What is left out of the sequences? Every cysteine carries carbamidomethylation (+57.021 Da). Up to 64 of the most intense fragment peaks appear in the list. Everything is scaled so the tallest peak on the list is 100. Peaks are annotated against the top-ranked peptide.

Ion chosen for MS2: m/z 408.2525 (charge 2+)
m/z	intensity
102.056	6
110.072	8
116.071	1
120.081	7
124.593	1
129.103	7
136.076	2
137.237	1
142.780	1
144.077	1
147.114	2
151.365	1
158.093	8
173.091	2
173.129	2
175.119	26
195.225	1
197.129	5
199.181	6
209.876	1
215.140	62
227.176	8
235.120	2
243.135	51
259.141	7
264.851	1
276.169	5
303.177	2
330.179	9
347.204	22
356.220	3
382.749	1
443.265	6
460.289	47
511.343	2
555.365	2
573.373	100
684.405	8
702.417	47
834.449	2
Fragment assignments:
175.119: y1 +R
276.169: y2 +T
347.204: y3 +A
460.289: y4 +L
573.373: y5 +I
702.417: y6 +E
243.135: b2 +IE
356.220: b3 +I
158.093: y1-NH3
259.141: y2-NH3
330.179: y3-NH3
443.265: y4-NH3
555.365: y5-H2O
684.405: y6-H2O
215.140: a2
173.091: int. AT
199.181: int. IL-CO
227.176: int. IL
102.056: Imm-E
Top candidate: IEILATR, probability 99%
Calculated mass: 814.4913 Da | Mass error: -1.0 ppm | Cleavages seen: 6 of 6 | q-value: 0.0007 | Precursor neutral mass: 814.490 Da | Termini: one end was not made by the enzyme | Stretches of unproven order: none

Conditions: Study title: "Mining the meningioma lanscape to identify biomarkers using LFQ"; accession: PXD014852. The sample under study is from Homo sapiens. Sample details: material: brain tumor tissue; clinical group: meningioma. The protease used was trypsin. Mass spectrometer: Q Exactive. Fragmentation method: HCD.